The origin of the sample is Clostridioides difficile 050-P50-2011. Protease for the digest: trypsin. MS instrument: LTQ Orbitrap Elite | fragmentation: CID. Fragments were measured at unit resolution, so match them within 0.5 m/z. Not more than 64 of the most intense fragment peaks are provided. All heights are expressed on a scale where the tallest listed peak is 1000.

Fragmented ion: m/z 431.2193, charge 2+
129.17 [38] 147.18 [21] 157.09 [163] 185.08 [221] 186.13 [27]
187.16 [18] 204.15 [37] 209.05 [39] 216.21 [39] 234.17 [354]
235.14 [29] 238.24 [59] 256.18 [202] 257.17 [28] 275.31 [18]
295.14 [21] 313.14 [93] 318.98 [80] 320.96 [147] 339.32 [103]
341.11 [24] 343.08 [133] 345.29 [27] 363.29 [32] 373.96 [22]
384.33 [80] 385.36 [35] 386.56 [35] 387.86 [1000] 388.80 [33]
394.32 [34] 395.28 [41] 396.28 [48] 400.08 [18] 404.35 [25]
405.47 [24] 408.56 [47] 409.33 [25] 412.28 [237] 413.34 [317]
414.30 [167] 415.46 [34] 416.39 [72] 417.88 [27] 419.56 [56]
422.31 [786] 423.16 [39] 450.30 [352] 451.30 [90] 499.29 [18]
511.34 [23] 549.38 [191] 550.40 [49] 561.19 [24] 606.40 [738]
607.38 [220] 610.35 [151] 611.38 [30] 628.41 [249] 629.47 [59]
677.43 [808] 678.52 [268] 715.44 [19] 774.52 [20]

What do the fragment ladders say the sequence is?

Given a precursor m/z of 431.2193 and a charge of 2+, the neutral mass equals 860.424 Da.

y series, C-terminal end first, starting from the mass of water plus a proton (19.018):
y1 147.18: +128.16 = K/Q
y2 234.17: +86.99 = S
y3 363.29: +129.12 = E
y4 450.30: +87.01 = S
y5 549.38: +99.08 = V
y6 606.40: +57.02 = G
y7 677.43: +71.03 = A
Between the last y ion and the whole peptide (MH+): 184.00 = perhaps A + L/I, or P + S (order unknown)

b-ion ladder, read starting at the N-terminus, from a single proton (1.007):
b2 185.08: +184.07 = perhaps A + L/I, or P + S (order unknown)
b3 256.18: +71.10 = A
b4 313.14: +56.96 = G
b5 412.28: +99.14 = V
b6 499.29: +87.01 = S
b7 628.41: +129.12 = E
b8 715.44: +87.03 = S
Gap from the last b ion to MH+ - H2O: 127.98 = K/Q

These singly charged ions give only part of the sequence: <184.07>AGVSES(K/Q).

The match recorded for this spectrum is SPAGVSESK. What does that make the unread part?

SP weighs 184.085, for the gap of 184.07.
Calculated mass 860.424 Da; observed 860.424 Da.

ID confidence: very high, 99%
Fragment matches: 129.17 -> y1-H2O, 147.18 -> y1, 157.09 -> a2, 185.08 -> b2, 216.21 -> y2-H2O, 234.17 -> y2, 238.24 -> b3-H2O, 256.18 -> b3, 313.14 -> b4, 339.32 -> y7++, 345.29 -> y3-H2O, 363.29 -> y3, 384.33 -> a5, 387.86 -> y8++, 394.32 -> b5-H2O, 412.28 -> b5, 422.31 -> prec-H2O++, 450.30 -> y4, 451.30 -> y4 isotope, 499.29 -> b6, 549.38 -> y5, 550.40 -> y5 isotope, 606.40 -> y6, 607.38 -> y6 isotope, 610.35 -> b7-H2O, 611.38 -> b7-H2O isotope, 628.41 -> b7, 629.47 -> b7 isotope, 677.43 -> y7, 678.52 -> y7 isotope, 715.44 -> b8